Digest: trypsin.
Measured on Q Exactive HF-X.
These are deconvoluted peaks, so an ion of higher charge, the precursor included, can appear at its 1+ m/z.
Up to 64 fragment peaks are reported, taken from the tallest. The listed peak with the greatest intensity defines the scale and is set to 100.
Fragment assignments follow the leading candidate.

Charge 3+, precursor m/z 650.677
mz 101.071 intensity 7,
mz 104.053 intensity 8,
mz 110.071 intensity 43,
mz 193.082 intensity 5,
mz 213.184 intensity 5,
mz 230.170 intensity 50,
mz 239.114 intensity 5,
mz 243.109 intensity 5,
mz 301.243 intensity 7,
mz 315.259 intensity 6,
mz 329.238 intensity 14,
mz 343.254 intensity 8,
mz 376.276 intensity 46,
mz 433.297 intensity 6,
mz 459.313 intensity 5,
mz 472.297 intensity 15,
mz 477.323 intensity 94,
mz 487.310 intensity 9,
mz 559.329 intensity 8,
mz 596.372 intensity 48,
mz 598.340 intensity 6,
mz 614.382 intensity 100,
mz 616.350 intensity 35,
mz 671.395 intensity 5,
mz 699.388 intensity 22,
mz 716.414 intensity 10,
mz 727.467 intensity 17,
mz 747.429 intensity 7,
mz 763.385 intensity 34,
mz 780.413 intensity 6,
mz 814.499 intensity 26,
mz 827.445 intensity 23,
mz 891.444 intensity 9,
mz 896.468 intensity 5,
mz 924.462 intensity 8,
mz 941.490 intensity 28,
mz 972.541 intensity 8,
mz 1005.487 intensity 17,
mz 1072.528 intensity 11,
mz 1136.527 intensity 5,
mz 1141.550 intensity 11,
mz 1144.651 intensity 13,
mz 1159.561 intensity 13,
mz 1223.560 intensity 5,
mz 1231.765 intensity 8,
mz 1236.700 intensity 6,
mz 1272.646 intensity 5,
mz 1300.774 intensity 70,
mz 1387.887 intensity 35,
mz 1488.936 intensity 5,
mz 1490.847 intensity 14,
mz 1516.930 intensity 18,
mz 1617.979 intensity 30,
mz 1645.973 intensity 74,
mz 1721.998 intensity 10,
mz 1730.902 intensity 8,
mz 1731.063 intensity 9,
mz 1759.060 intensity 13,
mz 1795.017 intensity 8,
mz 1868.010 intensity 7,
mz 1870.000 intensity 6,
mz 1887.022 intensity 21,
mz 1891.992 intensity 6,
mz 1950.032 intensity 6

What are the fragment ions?
y1+ 376.28, y2+ 477.32, y3+ 614.38, y4+ 727.47, y5+ 814.50, b1+ 343.25, b2+ 472.30, b3+ 559.33, b4+ 616.35, b5+ 763.39, b6+ 891.44, b7+ 1005.49, b8+ 1136.53, b9+ 1223.56, y2-H2O+ 459.31, y3-H2O+ 596.37, b4-H2O+ 598.34, b5-CH4SO+ 699.39, b6-CH4SO+ 827.45, b7-CH4SO+ 941.49, b8-CH4SO+ 1072.53, b9-CH4SO+ 1159.56, b10-CH4SO+ 1272.65, a1+ 315.26, internal-HT 239.11, internal-QN 243.11, imm(Q) 101.07, imm(M) 104.05, imm(H) 110.07, cleaved tag 230.17

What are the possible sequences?
[TMT6plex]-LESGM[Oxidation]QNMSIHTK[TMT6plex], very high

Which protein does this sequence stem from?
Keratin, type II cytoskeletal 8 (KRT8, P05787), residues 402 to 414.